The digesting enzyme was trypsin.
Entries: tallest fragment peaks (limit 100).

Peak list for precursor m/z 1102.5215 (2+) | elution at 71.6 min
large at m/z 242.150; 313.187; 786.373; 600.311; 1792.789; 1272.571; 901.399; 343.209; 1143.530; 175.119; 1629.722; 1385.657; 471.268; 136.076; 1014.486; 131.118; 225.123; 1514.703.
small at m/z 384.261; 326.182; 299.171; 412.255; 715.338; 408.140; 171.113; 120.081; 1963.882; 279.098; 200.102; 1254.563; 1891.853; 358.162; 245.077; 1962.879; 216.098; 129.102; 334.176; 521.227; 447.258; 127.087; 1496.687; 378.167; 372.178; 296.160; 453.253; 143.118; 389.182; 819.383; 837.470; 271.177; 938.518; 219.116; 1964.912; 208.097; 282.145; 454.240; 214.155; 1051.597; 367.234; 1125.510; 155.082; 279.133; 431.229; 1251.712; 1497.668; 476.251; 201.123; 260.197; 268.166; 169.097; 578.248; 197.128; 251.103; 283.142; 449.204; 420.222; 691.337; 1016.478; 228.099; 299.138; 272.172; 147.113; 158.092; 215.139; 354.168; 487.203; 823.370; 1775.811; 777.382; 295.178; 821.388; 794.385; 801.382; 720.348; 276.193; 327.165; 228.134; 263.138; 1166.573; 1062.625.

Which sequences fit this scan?
LQAVYDELEEIDADEQPAR
Conf.: 0.99

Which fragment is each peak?
175.12: y(1) | 343.21: y(3) | 471.27: y(4) | 600.31: y(5) | 715.34: y(6) | 786.37: y(7) | 901.40: y(8) | 1014.49: y(9) | 1143.53: y(10) | 1272.57: y(11) | 1385.66: y(12) | 1514.70: y(13) | 1629.72: y(14) | 1792.79: y(15) | 1891.85: y(16) | 1962.88: y(17) | 242.15: b(2) | 313.19: b(3) | 412.26: b(4) | 819.38: b(7) | 158.09: y(1)-NH3 | 326.18: y(3)-NH3 | 453.25: y(4)-H2O | 454.24: y(4)-NH3 | 1125.51: y(10)-H2O | 1254.56: y(11)-H2O | 1496.69: y(13)-H2O | 1497.67: y(13)-NH3 | 225.12: b(2)-NH3 | 295.18: b(3)-H2O | 296.16: b(3)-NH3 | 801.38: b(7)-H2O | 214.16: a(2) | 384.26: a(4) | 143.12: internal AV-CO | 169.10: internal PA | 171.11: internal AV | 200.10: internal QA | 245.08: internal DE | 251.10: internal YD-CO | 263.14: internal VY | 279.10: internal YD | 299.17: internal QAV | 334.18: internal AVY | 354.17: internal ELE-H2O | 358.16: internal DEL | 372.18: internal ELE | 378.17: internal VYD | 408.14: internal YDE | 449.20: internal AVYD | 487.20: internal DELE | 521.23: internal YDEL | 136.08: Imm-Y | 1963.88: y(17) M+1

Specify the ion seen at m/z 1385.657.
The signal at m/z 1385.657 is annotated y(12): the last 12 residues (LEEIDADEQPAR), charge 1+.

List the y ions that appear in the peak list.
y1, y3, y4, y5, y6, y7, y8, y9, y10, y11, y12, y13, y14, y15, y16 and y17.